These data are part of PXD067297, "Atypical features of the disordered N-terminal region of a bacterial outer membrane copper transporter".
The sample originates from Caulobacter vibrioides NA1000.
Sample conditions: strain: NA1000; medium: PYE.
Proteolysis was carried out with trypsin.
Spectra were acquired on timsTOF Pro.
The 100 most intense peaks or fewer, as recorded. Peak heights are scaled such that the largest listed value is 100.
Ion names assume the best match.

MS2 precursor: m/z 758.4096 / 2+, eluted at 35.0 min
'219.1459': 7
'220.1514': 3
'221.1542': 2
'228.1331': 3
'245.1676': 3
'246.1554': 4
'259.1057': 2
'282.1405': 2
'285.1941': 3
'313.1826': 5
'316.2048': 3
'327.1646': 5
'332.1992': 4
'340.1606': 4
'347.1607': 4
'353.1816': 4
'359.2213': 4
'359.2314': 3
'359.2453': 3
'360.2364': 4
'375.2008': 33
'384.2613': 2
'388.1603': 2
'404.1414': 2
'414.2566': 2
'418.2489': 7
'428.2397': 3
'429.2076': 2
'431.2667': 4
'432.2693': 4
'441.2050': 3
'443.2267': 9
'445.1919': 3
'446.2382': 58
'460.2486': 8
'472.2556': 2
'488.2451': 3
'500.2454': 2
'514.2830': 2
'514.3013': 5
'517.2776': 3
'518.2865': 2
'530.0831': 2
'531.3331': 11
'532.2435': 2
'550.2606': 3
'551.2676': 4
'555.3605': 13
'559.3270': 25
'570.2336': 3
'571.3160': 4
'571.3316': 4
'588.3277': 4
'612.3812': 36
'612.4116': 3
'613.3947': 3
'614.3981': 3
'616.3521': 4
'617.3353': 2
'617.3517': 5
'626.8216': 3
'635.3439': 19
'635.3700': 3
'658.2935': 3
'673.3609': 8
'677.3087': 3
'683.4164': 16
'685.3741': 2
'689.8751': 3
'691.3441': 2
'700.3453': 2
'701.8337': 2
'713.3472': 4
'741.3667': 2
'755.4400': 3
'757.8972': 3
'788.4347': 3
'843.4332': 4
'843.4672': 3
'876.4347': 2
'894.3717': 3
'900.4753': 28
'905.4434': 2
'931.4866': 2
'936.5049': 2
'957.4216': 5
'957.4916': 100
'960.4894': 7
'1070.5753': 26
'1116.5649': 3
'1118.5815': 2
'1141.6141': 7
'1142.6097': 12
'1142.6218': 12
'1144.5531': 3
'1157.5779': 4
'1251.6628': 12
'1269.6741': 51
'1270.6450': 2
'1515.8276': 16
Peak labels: {"246.1554": "y2", "359.2453": "y3", "555.3605": "y5", "612.3812": "y6", "683.4164": "y7", "843.4672": "y8", "900.4753": "y9", "957.4916": "y10", "1070.5753": "y11", "1141.6141": "y12", "571.3160": "y12^2", "1269.6741": "y13", "635.3439": "y13^2", "375.2008": "b3", "446.2382": "b4", "559.3270": "b5", "616.3521": "b6", "673.3609": "b7", "1157.5779": "b12", "1270.6450": "b13", "626.8216": "y13-17^2", "429.2076": "b4-17", "219.1459": "a2", "228.1331": "internal VQ"}
Likeliest peptide: FVQALGGC(cam)AGPVIAR
Reliability: very strong
Precursor mass error: +1.2 ppm
Matched intensity: 61%
Bond coverage: 11 of 14
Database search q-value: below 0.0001
From protein: Bcr/CflA family efflux transporter (CCNA_01288, A0A0H3C6Z2)
Taxon: Caulobacter vibrioides
Neutral mass: 1514.805 Da
Order not shown by the fragments: F1-V2, P11-V12, A14-R15